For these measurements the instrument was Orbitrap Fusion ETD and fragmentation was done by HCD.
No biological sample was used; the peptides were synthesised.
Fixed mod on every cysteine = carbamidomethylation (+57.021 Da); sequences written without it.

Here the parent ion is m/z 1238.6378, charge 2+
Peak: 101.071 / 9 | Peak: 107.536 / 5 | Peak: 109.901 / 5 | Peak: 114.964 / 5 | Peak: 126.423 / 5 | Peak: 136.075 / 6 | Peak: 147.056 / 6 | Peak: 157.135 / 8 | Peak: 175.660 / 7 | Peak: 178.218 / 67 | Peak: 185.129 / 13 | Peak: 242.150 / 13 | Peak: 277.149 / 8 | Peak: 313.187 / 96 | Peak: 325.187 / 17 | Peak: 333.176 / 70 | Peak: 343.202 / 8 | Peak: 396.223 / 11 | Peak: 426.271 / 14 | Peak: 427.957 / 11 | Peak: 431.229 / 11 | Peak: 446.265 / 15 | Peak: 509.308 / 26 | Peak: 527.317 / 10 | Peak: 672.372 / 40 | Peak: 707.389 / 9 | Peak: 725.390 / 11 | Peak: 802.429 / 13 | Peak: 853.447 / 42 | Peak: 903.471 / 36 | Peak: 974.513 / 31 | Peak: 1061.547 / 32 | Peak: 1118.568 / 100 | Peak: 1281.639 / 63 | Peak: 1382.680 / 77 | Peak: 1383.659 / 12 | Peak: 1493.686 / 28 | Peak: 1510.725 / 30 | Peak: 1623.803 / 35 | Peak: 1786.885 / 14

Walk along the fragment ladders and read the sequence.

The precursor m/z of 1238.6378 at charge 2+ translates to a neutral mass of 2475.261 Da.

y ions, from the C-terminus, starting at water plus a proton (19.018):
y(n) 333.176: +314.158 = a gap that may be K + W (this step gives no order)
y(n) 446.265: +113.089 = L/I
y(n) 802.429: +356.164 = a stretch of undetermined residues
y(n) 903.471: +101.042 = T
y(n) 974.513: +71.042 = A
y(n) 1061.547: +87.034 = S
y(n) 1118.568: +57.021 = G
y(n) 1281.639: +163.071 = Y
y(n) 1382.680: +101.041 = T
y(n) 1510.725: +128.045 = Q
y(n) 1623.803: +113.078 = L/I
y(n) 1786.885: +163.082 = Y
From the last y ion up to MH+: 689.38 = a stretch of undetermined residues

b ladder, starting at 1.007 for a proton, read from the N-terminus:
b2 185.129: +184.122 = a gap that may be A + L/I (this step gives no order)
b3 313.187: +128.058 = Q
b4 426.271: +113.084 = L/I
b5 527.317: +101.046 = T
b7 853.447: +326.130 = maybe Y + Y

Between the cleavages of b 527.317 and y 1786.885, by the precursor mass: 163.07 = Y

What the steps support is <184.122>QLTYYLQTYGSAT<356.164>L<314.158>; they leave the rest open. L is written for L/I.

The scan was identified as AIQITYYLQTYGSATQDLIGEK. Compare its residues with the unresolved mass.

184.122: AI, 184.121 by calculation
356.164: QDL, 356.170 by calculation
314.158: GEK, 314.159 by calculation
Peptide mass: 2475.253 Da (calculated).

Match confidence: very high, 99%
Identified fragments: 333.18 y3; 446.27 y4; 802.43 y7; 903.47 y8; 974.51 y9; 1061.55 y10; 1118.57 y11; 1281.64 y12; 1382.68 y13; 1510.73 y14; 1623.80 y15; 1786.89 y16; 185.13 b2; 313.19 b3; 426.27 b4; 527.32 b5; 853.45 b7; 509.31 b5-H2O; 672.37 b6-H2O; 157.14 a2; 242.15 int(IQ); 325.19 int(QIT-H2O); 343.20 int(QIT); 101.07 imm. Q; 136.08 imm. Y